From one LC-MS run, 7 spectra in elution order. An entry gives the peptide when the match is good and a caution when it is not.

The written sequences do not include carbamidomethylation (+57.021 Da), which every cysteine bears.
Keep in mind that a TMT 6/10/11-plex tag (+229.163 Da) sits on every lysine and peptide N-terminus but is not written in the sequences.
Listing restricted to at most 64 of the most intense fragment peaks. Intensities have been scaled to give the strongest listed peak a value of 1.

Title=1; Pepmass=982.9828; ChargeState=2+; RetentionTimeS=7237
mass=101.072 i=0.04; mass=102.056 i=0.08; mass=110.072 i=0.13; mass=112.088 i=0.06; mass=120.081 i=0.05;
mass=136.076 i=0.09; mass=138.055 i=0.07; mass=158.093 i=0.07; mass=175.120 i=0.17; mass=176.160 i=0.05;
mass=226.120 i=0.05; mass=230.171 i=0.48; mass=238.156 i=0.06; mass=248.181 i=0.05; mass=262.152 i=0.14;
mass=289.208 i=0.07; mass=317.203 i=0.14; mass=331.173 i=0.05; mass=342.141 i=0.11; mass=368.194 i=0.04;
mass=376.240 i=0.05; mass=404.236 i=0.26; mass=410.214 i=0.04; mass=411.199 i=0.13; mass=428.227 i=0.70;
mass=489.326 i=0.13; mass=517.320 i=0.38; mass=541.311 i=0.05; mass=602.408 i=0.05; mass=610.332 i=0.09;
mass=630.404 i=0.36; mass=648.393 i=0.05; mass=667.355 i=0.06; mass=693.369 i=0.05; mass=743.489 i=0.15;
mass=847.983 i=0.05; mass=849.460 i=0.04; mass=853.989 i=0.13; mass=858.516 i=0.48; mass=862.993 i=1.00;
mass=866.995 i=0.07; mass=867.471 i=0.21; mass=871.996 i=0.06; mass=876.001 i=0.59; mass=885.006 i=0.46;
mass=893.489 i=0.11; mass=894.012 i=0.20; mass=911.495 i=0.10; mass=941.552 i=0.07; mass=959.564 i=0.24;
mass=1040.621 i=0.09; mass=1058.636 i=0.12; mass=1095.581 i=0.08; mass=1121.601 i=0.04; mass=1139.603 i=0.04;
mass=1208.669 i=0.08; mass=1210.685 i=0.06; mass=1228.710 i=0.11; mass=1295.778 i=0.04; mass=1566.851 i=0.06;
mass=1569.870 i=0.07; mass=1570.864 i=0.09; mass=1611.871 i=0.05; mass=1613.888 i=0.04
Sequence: SSLLLDTVTS(+79.97)IPS(+79.97)SR
Estimated probability: 65%
Other candidates: SSLLLDTVT(+79.97)SIPS(+79.97)SR, 30%
Species: Mus musculus
Explained peaks (best match): immonium R-NH3 (112.09); y1-NH3 (158.09); y1 (175.12); tag ion (230.17); y2 (262.15); a1 (289.21); b1 (317.20); y3-H3PO4 (331.17); a2 (376.24); b2 (404.24); y4-H3PO4 (428.23); a3 (489.33); b3 (517.32); y5-H3PO4 (541.31); a4 (602.41); b4 (630.40); b5 (743.49); b6 (858.52); b7-H2O (941.55); b7 (959.56); b8-H2O (1040.62); b8 (1058.64); b10-H3PO4 (1228.71)

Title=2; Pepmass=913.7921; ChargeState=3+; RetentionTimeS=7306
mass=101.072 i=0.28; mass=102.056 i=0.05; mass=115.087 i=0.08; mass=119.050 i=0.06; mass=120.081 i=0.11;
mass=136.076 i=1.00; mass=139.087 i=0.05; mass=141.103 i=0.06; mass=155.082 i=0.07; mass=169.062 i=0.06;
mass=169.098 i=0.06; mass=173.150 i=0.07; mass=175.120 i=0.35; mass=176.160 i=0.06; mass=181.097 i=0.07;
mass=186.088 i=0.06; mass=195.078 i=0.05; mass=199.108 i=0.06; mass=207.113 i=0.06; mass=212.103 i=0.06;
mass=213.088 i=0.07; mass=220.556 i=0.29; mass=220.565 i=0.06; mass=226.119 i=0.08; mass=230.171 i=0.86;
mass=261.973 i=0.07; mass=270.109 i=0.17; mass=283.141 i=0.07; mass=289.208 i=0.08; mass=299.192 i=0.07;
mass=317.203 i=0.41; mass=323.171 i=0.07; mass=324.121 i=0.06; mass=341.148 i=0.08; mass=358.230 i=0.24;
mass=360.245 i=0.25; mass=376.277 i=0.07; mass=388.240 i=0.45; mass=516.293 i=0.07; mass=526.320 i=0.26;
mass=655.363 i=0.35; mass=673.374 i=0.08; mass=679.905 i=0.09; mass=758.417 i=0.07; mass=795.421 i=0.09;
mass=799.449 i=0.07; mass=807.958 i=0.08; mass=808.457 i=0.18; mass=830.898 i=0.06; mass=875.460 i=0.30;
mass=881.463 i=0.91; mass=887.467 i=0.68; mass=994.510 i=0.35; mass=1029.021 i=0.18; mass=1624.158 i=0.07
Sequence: SAPTS(+79.97)PCDQELKELENNIR
Estimated probability: 75%
Other candidates: SAPT(+79.97)SPCDQELKELENNIR, 20%
Species: Mus musculus
Explained peaks (best match): immonium Q (101.07); immonium E (102.06); y1 (175.12); tag ion (230.17); a1 (289.21); b1 (317.20); y5++ (323.17); a2 (360.25); b2 (388.24); y4 (516.29); b5-H3PO4 (655.36); y6 (758.42); y11-NH3++ (799.45); y11++ (807.96); y7 (887.47)

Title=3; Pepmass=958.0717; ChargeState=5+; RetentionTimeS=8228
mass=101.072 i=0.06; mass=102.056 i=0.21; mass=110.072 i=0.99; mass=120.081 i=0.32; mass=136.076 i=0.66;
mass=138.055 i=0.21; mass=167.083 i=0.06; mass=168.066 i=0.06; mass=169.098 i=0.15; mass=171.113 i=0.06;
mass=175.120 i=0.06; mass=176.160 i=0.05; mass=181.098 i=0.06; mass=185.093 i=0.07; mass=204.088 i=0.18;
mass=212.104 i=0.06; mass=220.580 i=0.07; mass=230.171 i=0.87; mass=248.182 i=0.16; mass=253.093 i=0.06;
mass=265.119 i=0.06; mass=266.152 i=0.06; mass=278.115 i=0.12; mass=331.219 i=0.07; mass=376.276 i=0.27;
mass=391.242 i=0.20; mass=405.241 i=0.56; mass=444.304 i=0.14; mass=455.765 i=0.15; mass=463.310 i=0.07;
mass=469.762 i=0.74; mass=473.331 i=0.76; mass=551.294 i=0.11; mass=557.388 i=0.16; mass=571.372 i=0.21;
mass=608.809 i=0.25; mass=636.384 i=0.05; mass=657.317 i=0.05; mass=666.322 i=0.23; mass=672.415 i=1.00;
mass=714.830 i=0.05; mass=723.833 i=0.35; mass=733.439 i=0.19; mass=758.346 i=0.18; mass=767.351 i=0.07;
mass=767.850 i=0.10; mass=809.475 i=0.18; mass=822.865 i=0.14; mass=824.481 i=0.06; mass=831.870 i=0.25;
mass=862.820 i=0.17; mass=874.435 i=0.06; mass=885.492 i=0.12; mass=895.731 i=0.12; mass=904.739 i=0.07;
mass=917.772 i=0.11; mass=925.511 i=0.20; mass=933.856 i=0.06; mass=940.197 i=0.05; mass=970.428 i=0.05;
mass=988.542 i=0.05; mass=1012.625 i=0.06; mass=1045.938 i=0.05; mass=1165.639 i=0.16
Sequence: TLLDHEYDDDSEYNVDSYNM(+15.99)PVKDVDKELS(+79.97)PK
Estimated probability: 98%
Mods: oxidation on M20 and phosphorylation on S30; Mass error: +3.2 ppm; Backbone bonds with an ion: 15 of 31; Species: Mus musculus
Explained peaks: immonium E (102.06); immonium H (110.07); immonium Y (136.08); tag ion (230.17); int DH (253.09); int YN (278.12); b1 (331.22); y1 (376.28); b5++ (405.24); b2 (444.30); b6++ (469.76); y2 (473.33); b7++ (551.29); b3 (557.39); y6-H3PO4++ (571.37); b8++ (608.81); b9-H2O++ (657.32); b9++ (666.32); b4 (672.42); b10-H2O++ (714.83); b10++ (723.83); b11-H2O++ (758.35); b11++ (767.35); b11++ M+1 (767.85); b5 (809.48); b12-H2O++ (822.87); b12++ (831.87); b14++ (970.43); y12-H3PO4++ (1012.63)

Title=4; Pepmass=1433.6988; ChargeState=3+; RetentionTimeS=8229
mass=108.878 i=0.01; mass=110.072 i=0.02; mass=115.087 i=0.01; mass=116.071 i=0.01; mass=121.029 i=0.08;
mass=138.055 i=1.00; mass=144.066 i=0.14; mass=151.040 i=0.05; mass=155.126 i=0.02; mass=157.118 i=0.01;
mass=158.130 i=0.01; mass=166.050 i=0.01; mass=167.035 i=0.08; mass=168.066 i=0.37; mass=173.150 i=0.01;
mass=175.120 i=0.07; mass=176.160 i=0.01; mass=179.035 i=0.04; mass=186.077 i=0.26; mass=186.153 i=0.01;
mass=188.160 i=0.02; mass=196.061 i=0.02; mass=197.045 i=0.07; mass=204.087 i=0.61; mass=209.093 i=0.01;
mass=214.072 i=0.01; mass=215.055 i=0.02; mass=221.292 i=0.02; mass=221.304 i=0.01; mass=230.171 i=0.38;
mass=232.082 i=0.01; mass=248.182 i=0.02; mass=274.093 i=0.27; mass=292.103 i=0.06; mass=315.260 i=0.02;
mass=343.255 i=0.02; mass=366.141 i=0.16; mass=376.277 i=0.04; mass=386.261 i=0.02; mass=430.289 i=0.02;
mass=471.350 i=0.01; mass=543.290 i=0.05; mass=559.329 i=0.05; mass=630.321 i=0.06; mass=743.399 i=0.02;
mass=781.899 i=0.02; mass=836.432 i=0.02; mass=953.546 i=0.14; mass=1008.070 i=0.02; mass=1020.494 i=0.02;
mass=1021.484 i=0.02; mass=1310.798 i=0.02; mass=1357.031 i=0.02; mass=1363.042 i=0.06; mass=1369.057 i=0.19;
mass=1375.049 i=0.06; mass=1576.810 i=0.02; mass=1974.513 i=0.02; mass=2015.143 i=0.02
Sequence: ISENYS(+79.97)DKSDVENADESSSS(+79.97)ILKPLISPAAER
Estimated probability: 15%
Other candidates: ISENYS(+79.97)DKSDVENADESSS(+79.97)SILKPLISPAAER, 10%; ISENYS(+79.97)DKSDVENADESS(+79.97)SSILKPLISPAAER, 10%; ISENYS(+79.97)DKSDVENADES(+79.97)SSSILKPLISPAAER, 10%; something else, 55%
Explained peaks (best match): y1 (175.12); tag ion (230.17); a1 (315.26); b1 (343.26); b2 (430.29); y5 (543.29); b3 (559.33); y6 (630.32); y7 (743.40); b5 (836.43); y9 (953.55); b7-H3PO4 (1020.49); y10 (1310.80)

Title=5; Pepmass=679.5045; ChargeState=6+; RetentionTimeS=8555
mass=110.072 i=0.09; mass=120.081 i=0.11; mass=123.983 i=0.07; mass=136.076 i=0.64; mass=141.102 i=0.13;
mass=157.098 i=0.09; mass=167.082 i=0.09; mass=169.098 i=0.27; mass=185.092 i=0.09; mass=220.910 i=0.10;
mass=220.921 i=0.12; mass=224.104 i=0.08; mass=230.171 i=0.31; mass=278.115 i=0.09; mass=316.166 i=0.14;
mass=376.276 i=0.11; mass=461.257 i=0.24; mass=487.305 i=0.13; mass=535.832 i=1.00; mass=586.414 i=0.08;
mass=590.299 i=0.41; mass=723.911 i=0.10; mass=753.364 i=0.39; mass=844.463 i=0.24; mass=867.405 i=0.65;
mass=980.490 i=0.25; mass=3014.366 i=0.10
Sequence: SGSEYNLPAFMSLYS(+79.97)PTETPSGSSTTPSSGRPLK
Estimated probability: 35%
Other candidates: SGSEYNLPAFMSLYSPTET(+79.97)PSGSSTTPSSGRPLK, 25%; SGSEYNLPAFMSLY(+79.97)SPTETPSGSSTTPSSGRPLK, 10%; SGSEYNLPAFMS(+79.97)LYSPTETPSGSSTTPSSGRPLK, 10%; something else, 20%
Species: Mus musculus
Explained peaks (best match): immonium F (120.08); immonium Y (136.08); int PA-CO (141.10); int PS-CO (157.10); int PS-H2O (167.08); int PA (169.10); int PS (185.09); tag ion (230.17); int YN (278.12); int PAF (316.17); y1 (376.28); b3 (461.26); y7++ (487.31); y8++ (535.83); y3 (586.41); b4 (590.30); y12++ (723.91); b5 (753.36); y15++ (844.46); b6 (867.41); b7 (980.49)

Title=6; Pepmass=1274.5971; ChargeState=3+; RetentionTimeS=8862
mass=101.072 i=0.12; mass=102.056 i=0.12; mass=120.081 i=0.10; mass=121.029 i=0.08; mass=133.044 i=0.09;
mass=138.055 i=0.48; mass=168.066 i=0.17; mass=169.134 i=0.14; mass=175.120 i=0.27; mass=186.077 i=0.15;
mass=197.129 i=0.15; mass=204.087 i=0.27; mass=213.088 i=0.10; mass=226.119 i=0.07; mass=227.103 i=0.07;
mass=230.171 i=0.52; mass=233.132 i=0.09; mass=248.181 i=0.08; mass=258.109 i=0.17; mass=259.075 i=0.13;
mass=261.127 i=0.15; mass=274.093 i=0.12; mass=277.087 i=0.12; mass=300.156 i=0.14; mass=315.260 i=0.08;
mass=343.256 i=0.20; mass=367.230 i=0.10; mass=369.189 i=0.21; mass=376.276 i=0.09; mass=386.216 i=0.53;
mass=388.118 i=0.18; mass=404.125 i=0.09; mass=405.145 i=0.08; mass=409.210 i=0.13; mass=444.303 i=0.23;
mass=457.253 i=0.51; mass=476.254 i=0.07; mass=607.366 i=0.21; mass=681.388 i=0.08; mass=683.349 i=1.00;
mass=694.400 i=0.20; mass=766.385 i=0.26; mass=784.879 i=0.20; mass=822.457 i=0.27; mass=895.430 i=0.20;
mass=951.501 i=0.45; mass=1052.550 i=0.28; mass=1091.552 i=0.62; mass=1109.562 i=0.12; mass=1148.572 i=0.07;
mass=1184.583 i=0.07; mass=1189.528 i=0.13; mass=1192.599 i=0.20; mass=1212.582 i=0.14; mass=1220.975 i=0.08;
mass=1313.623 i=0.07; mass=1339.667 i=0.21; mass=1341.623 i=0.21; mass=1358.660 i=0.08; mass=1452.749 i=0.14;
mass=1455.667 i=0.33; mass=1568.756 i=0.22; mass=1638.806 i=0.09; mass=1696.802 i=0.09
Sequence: LTYSQETCENLQEM(+15.99)LGELFTPVET(+79.97)PEAPNR
Estimated probability: 99%
Mods: oxidation on M14 and phosphorylation on T24; Mass error: +7.3 ppm; Backbone bonds with an ion: 17 of 29; Species: Mus musculus
Explained peaks: immonium Q (101.07); immonium E (102.06); immonium F (120.08); immonium C(cam) (133.04); int PV-CO (169.13); y1 (175.12); int PV (197.13); int PE (227.10); tag ion (230.17); int M(+15.99)L-CO (233.13); int QE (258.11); int EM(+15.99)-H2O (259.08); int M(+15.99)L (261.13); int EM(+15.99) (277.09); int LGE (300.16); a1 (315.26); b1 (343.26); y3-NH3 (369.19); y3 (386.22); int CEN (404.13); int QEM(+15.99) (405.15); b2 (444.30); y4 (457.25); b3 (607.37); y6 (683.35); b4 (694.40); y7-H3PO4 (766.39); b5 (822.46); y8-H3PO4 (895.43); b6 (951.50); b7 (1052.55); y10-H3PO4 (1091.55); a8 (1184.58); y10 (1189.53); y11-H3PO4 (1192.60); b8 (1212.58); a9 (1313.62); y12-H3PO4 (1339.67); b9 (1341.62); y13-H3PO4 (1452.75); b10 (1455.67); b11 (1568.76); y15-H3PO4 (1638.81); b12 (1696.80)

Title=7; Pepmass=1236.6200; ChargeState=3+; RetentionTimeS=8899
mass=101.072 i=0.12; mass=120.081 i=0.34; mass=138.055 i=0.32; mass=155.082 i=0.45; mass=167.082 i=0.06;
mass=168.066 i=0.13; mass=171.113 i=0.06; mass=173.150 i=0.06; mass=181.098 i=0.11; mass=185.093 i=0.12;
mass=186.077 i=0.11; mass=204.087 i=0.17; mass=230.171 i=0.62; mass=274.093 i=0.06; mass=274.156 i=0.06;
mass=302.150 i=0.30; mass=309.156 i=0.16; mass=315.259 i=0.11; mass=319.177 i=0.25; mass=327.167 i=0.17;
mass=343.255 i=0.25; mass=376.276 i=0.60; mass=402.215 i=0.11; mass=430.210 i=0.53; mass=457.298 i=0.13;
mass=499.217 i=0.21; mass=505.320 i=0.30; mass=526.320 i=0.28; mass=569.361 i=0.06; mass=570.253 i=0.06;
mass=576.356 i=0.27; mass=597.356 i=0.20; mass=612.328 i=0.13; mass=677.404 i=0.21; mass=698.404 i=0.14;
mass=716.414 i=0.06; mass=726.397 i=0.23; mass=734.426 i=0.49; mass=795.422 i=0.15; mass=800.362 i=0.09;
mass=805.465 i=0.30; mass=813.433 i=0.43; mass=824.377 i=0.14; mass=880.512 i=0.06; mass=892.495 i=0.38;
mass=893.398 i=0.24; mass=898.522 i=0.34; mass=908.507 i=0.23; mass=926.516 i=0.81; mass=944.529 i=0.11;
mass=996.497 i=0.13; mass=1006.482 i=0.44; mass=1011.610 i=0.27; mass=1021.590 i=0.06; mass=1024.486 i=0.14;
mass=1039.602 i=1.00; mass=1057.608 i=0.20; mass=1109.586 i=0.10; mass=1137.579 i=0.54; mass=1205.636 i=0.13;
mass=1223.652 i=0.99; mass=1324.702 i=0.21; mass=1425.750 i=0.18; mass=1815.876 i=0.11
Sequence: LGGS(+79.97)AESLIPGFQPTQGDAFTTPSFSAGTAEK
Estimated probability: 99%
Mods: phosphorylation on S4; Mass error: +5.6 ppm; Backbone bonds with an ion: 15 of 31; Species: Mus musculus
Explained peaks: immonium Q (101.07); immonium F (120.08); int PG (155.08); int PS-H2O (167.08); int PS (185.09); tag ion (230.17); int PGF (302.15); int QPT-H2O (309.16); a1 (315.26); int QPT (327.17); b1 (343.26); y1 (376.28); int PGFQ (430.21); b3 (457.30); int PTQGD (499.22); y2 (505.32); b4-H3PO4 (526.32); int PTQGDA (570.25); y3 (576.36); b5-H3PO4 (597.36); y10++ (612.33); y4 (677.40); y5-H2O (716.41); b6-H3PO4 (726.40); y5 (734.43); y6 (805.47); b7-H3PO4 (813.43); b6 (824.38); y7 (892.50); b7-H2O (893.40); b8-H3PO4 (926.52); a8 (996.50); b8-H2O (1006.48); b8 (1024.49); b9-H3PO4 (1039.60); a9 (1109.59); b9 (1137.58); y10-H2O (1205.64); y10 (1223.65); y11 (1324.70); y12 (1425.75)

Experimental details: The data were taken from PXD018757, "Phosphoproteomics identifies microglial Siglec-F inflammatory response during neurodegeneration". Material from Mus musculus was analysed. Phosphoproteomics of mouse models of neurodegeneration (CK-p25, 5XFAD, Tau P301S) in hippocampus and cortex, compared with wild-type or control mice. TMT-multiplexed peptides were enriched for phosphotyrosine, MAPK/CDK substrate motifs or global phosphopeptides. The sample: method: TMT labelled, phosphopeptide enrichment, LC-MS/MS. Enzyme used for proteolysis: trypsin. Fragmentation mode: HCD.